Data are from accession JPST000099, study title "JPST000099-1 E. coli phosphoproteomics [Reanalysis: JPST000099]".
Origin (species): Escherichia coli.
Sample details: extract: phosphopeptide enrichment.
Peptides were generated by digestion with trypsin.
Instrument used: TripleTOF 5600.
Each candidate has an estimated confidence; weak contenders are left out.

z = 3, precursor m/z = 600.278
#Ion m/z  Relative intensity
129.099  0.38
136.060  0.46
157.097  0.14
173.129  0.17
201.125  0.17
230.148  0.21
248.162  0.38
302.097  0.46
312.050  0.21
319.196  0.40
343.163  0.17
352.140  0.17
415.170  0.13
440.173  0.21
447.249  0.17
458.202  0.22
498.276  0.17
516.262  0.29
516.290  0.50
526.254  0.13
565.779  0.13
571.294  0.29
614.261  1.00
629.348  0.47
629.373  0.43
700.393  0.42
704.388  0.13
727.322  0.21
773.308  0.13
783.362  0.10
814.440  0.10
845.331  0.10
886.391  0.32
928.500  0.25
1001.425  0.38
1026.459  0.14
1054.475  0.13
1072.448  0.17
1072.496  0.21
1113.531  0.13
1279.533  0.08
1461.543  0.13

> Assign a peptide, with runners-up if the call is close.
GVGEDISDGGNAIS(+79.97)GAATK (probable)

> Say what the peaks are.
y2	248.162
y3	319.196
y5	447.249
y6	614.261
y11	1026.459
b2	157.097
b4	343.163
b11	1001.425
b12	1072.448
y2-18	230.148
y7-98	629.373
y8-98	700.393
y9-98	814.440
y11-98	928.500
y13-98(2+)	565.779
b5-18	440.173
IS-28 internal	173.129
IS internal	201.125
GED internal	302.097

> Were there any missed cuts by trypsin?
No, none.

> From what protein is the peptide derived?
Entericidin B (ecnB, P0ADB9), residues 27 to 45.

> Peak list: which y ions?
y2, y3, y5, y6 and y11.

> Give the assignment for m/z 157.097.
The peak at m/z 157.097 comes from b2, that is, the first 2 residues (GV), charge 1+.